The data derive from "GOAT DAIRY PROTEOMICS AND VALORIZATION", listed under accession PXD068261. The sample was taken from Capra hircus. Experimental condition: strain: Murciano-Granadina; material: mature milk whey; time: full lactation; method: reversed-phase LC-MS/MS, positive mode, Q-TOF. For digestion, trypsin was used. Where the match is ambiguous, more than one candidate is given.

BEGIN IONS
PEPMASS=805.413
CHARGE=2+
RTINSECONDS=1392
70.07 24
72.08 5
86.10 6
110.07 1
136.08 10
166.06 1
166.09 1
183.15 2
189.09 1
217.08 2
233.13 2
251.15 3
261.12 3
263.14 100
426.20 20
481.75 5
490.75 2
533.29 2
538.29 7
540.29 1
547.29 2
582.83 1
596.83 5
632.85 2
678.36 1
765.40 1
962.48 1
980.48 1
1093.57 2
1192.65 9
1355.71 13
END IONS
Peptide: SEEPINIFQEIYK (prob. 0.50); other (prob. 0.50)
Neutral mass: 1608.811 Da
Fragment assignments:
70.07,Imm-P
86.10,Imm-L/I
136.08,Imm-Y
189.09,a2
217.08,b2
632.85,y10(2+)